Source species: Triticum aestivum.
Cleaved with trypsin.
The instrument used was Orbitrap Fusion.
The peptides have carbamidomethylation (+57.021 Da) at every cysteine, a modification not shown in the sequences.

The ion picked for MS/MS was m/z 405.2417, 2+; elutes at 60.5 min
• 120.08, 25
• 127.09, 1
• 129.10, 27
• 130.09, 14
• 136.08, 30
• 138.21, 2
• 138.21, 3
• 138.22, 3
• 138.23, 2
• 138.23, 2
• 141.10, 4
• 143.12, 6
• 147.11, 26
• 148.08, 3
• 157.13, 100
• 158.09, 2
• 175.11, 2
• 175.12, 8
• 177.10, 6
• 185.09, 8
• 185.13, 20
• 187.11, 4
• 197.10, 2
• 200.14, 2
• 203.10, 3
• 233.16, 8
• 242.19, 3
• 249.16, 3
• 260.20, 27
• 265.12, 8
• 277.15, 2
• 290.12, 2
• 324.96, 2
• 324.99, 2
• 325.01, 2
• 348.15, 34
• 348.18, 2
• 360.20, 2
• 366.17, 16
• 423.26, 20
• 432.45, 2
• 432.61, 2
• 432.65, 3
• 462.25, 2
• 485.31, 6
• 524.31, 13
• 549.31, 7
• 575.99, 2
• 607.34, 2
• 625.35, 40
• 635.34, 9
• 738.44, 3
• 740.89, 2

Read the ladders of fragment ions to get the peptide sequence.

The precursor ion (m/z 405.2417, charge 2+) has a neutral mass of 808.469 Da.

From a start of water plus a proton (19.018), the y ions read from the C-terminal end:
y1 147.11: +128.09 = K
y2 260.20: +113.09 = L/I
y3 423.26: +163.06 = Y
y4 524.31: +101.05 = T
y5 625.35: +101.04 = T
y6 738.44: +113.09 = L/I
The last y ion falls 71.04 short of MH+, which corresponds to A

The match is the peptide ALTTYLK. Its calculated mass is 808.469 Da. The masses do not tell L from I, so that choice is not read from the ladders.

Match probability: 0.99
Annotated peaks:
147.11,y1
260.20,y2
423.26,y3
524.31,y4
625.35,y5
738.44,y6
185.13,b2
129.10,y1-H2O
130.09,y1-NH3
242.19,y2-H2O
607.34,y5-H2O
157.13,a2
175.11,int. TT-CO
185.09,int. TT-H2O
203.10,int. TT
249.16,int. YL-CO
265.12,int. TY
277.15,int. YL
348.15,int. TTY-H2O
366.17,int. TTY
136.08,Y immonium